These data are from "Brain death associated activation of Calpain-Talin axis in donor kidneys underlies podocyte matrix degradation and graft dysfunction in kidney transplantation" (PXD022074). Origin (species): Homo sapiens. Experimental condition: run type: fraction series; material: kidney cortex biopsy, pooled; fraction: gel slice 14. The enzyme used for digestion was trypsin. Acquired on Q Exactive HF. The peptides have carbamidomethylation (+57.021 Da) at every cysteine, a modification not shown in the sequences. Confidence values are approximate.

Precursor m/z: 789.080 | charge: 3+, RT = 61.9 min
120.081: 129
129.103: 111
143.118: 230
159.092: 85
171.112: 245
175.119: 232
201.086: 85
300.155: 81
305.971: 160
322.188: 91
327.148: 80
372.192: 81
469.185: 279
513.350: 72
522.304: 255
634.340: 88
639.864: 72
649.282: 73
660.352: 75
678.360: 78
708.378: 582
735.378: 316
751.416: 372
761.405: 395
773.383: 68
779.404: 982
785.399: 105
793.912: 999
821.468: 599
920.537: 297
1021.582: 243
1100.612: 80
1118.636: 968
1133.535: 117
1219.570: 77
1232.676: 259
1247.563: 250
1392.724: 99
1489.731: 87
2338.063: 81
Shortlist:
1. YRGSLTTPPCNPTVLWTVFR [fairly confident]
Mods: only the fixed ones; Elemental formula: C108H165N29O29S; Bond coverage: 12 of 19; From protein: Carbonic anhydrase 12 (CA12, O43570); Location: 221-240; Taxon: Homo sapiens
Fragment annotation: 175.119 = y1; 322.188 = y2; 522.304 = y4; 708.378 = y5; 821.468 = y6; 920.537 = y7; 1021.582 = y8; 1118.636 = y9; 1232.676 = y10; 1392.724 = y11; 793.912 = y13(2+); 678.360 = b6; 779.404 = b7; 1133.535 = b10; 1100.612 = y9-H2O; 785.399 = y13-NH3(2+); 660.352 = b6-H2O; 761.405 = b7-H2O; 300.155 = internal-TTP; 469.185 = internal-PPCN; 120.081 = immonium F; 159.092 = immonium W